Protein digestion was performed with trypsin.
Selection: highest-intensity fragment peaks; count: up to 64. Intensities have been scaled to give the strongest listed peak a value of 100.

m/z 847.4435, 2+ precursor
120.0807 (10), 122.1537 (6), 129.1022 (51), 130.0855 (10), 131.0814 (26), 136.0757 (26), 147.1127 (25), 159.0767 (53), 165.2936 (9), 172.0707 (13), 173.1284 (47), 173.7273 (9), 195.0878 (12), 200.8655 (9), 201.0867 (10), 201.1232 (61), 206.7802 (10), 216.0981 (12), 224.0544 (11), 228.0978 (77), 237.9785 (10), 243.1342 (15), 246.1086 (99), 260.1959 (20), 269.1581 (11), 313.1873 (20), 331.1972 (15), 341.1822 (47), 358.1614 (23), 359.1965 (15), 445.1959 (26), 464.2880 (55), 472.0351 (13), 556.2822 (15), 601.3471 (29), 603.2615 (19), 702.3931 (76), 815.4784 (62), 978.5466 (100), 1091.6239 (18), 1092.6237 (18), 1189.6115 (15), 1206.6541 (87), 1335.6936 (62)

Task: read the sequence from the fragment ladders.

The precursor, m/z 847.4435 with charge state 2+, has neutral mass 1692.872 Da.

Stepping through the y ions from the C-terminus, beginning from water plus a proton (19.018):
y1 147.1127: +128.0949 = K
y2 260.1959: +113.0832 = L/I
y4 464.2880: +204.0921 = a gap consistent with F + G
y5 601.3471: +137.0591 = H
y6 702.3931: +101.0460 = T
y7 815.4784: +113.0853 = L/I
y8 978.5466: +163.0682 = Y
y9 1091.6239: +113.0773 = L/I
y10 1206.6541: +115.0302 = D
y11 1335.6936: +129.0395 = E
Remainder from the last y ion to MH+: 358.19 = a gap that this step does not resolve

b ladder, starting at 1.007 for a proton, read from the N-terminus:
b2 159.0767: +158.0694 = a gap consistent with A + S, or G + T
b3 246.1086: +87.0319 = S
b4 359.1965: +113.0879 = L/I
b6 603.2615: +244.0650 = a gap consistent with D + E

These steps get as far as [158.0694 Da]SLEDLYLTH[204.0921 Da]LK, leaving the gaps open. L stands for leucine or isoleucine, which have the same mass.

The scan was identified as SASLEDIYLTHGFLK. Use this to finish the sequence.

- SA: calculated 158.069, observed 158.0694
- GF: calculated 204.090, observed 204.0921
The peptide's calculated mass is 1692.872 Da.

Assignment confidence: near certain, 99%
Matched peaks:
120.0807  immonium F
129.1022  y1-H2O
130.0855  y1-NH3
131.0814  a2
136.0757  immonium Y
147.1127  y1
159.0767  b2
173.1284  internal SL-CO
195.0878  internal HG
201.1232  internal SL
228.0978  b3-H2O
243.1342  internal LE
246.1086  b3
260.1959  y2
331.1972  a4
341.1822  b4-H2O
358.1614  internal LED
359.1965  b4
445.1959  internal SLED
464.2880  y4
601.3471  y5
603.2615  b6
702.3931  y6
815.4784  y7
978.5466  y8
1091.6239  y9
1092.6237  y9+i
1206.6541  y10
1335.6936  y11